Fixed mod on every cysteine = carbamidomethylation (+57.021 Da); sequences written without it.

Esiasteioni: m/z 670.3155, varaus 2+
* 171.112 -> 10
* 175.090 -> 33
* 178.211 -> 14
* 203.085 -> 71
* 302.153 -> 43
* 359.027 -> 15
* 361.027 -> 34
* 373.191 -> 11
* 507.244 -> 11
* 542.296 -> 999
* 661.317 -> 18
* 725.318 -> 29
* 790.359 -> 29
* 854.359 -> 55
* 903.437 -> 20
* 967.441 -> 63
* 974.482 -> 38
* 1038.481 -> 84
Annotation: 507.244 [y5], 725.318 [y7 +AM(+15.99)], 854.359 [y8 +E], 967.441 [y9 +L], 1038.481 [y10 +A], 203.085 [b2 +MA], 302.153 [b3 +V], 373.191 [b4 +A], 790.359 [y8-CH4SO], 974.482 [y10-CH4SO], 175.090 [a2], 661.317 [precursor-H2O 2+]
Peptide call: MAVALEAM(+15.99)SESGK
Est. probability: 99%
Also possible: n/a
Mods: oxidation on M8 | Molecular formula: C54H94N14O21S2 | Bonds covered: 6 of 12 | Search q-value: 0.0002 | Neutral mass: 1338.616 Da

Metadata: The study's record names Spodoptera frugiperda and Trichoplusia ni. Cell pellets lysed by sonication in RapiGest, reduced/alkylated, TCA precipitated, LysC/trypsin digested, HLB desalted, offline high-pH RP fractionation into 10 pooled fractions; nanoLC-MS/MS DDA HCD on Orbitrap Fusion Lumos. Sample details: strain: High Five; material: cells; extract: tryptic peptides, high pH reversed-phase prefractionated; method: MaxQuant Andromeda peak list, HCD FTMS. Protease for the digest: trypsin. These are deconvoluted peaks, so an ion of higher charge, the precursor included, can appear at its 1+ m/z.